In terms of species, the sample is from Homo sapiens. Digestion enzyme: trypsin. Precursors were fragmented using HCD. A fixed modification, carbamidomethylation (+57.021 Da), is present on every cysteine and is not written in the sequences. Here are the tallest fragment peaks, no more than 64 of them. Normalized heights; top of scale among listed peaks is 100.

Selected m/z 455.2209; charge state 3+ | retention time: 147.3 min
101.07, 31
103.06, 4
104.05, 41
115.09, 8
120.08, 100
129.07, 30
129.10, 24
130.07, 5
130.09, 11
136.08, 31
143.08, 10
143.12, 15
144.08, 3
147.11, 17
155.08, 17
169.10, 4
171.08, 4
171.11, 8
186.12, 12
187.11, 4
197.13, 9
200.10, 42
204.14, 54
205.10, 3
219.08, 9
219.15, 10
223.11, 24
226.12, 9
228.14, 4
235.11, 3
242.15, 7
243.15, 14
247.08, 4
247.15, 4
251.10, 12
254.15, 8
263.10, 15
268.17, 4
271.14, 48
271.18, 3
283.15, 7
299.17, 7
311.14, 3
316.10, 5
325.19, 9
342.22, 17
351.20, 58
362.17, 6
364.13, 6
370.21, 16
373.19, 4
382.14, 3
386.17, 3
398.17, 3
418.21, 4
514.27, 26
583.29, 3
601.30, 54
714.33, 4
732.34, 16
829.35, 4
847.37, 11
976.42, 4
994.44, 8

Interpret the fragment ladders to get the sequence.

The precursor, m/z 455.2209 with charge state 3+, has neutral mass 1362.641 Da.

With water plus a proton (19.018) as the starting point, the y ladder from the C-terminus reads:
y1 147.11: +128.09 = K
y2 204.14: +57.03 = G
y3 351.20: +147.06 = F
y4 514.27: +163.07 = Y
y5 601.30: +87.03 = S
y6 732.34: +131.04 = M
y7 847.37: +115.03 = D
y8 994.44: +147.07 = F
MH+ minus the last y ion: 369.21 = an unresolved gap

The b series goes from the N-terminus, and its starting value is a proton (1.007):
b? 129.07: +128.06 = tentatively Q, or A + G, order unknown
b? 200.10: +71.03 = A
b? 271.14: +71.04 = A
b? 370.21: +99.07 = V

What the steps support is [128.06 Da]AAVFDMSYFGK; they leave the rest open.

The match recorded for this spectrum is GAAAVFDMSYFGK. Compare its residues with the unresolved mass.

GA accounts for the 128.06 gap (calc. 128.059).
Total: 1362.628 Da calculated, 1362.641 Da from the precursor.

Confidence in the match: near certain, 99%
Ions assigned:
101.07 a2
104.05 immonium M
115.09 AA-28 internal
120.08 immonium F
129.07 b2
129.10 y1-18
130.09 y1-17
136.08 immonium Y
143.08 AA internal
143.12 AV-28 internal
147.11 y1
171.11 AV internal
186.12 y2-18
187.11 y2-17
200.10 b3
204.14 y2
205.10 FG internal
219.08 MS internal
219.15 VF-28 internal
223.11 SY-28 internal
235.11 FD-28 internal
242.15 AAV internal
243.15 a4
247.08 DM internal
247.15 VF internal
251.10 SY internal
263.10 FD internal
271.14 b4
283.15 YF-28 internal
311.14 YF internal
342.22 a5
351.20 y3
362.17 VFD internal
364.13 MSY-18 internal
370.21 b5
382.14 MSY internal
398.17 SYF internal
514.27 y4
583.29 y5-18
601.30 y5
714.33 y6-18
732.34 y6
829.35 y7-18
847.37 y7
994.44 y8